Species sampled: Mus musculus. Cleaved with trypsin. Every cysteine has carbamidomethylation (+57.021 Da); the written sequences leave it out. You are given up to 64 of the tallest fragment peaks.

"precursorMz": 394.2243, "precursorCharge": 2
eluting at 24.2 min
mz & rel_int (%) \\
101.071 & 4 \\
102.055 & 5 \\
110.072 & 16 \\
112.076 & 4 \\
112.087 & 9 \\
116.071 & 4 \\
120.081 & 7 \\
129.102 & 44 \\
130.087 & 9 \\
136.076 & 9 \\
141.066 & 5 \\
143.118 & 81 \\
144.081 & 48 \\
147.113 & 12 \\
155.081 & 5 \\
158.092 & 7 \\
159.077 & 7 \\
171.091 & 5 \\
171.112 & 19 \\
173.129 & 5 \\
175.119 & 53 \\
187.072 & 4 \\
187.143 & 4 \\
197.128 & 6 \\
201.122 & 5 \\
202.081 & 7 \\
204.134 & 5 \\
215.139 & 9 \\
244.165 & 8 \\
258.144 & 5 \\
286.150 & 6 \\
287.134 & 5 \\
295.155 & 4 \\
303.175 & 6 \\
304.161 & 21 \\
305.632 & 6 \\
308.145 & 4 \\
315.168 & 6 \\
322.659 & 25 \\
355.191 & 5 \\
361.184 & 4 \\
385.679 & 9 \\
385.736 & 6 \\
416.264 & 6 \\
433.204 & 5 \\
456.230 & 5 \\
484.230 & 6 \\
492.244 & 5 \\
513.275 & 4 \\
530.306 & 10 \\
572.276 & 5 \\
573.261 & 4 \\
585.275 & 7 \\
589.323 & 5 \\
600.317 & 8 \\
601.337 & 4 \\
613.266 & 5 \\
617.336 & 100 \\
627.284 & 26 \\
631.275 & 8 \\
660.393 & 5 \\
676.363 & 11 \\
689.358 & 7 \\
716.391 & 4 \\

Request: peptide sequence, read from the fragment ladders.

The precursor has m/z 394.2243 and charge 2+, which gives a neutral mass of 786.434 Da.

y ions: C-terminus first, starting mass water plus a proton (19.018):
y1 175.119: +156.101 = R
y2 303.175: +128.056 = Q
y3 416.264: +113.089 = L/I
y4 530.306: +114.042 = N
y5 617.336: +87.030 = S
y6 716.391: +99.055 = V
From the last y ion to the whole peptide (MH+): 71.05 = A

b-ion series, N-terminus onward, starting at 1.007 (a proton):
b2 171.112: +170.105 = perhaps A + V, or G + L/I (order unknown)
b3 258.144: +87.032 = S

It matches AVSNLQR, which is 786.435 Da by calculation. The ladders do not distinguish L from I.

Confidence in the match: 99%
Annotated peaks:
- 175.119: y1
- 303.175: y2
- 416.264: y3
- 530.306: y4
- 617.336: y5
- 716.391: y6
- 171.112: b2
- 258.144: b3
- 158.092: y1-NH3
- 286.150: y2-NH3
- 513.275: y4-NH3
- 600.317: y5-NH3
- 143.118: a2
- 202.081: int SN
- 315.168: int SNL
- 101.071: imm(Q)
- 112.087: imm(R-NH3)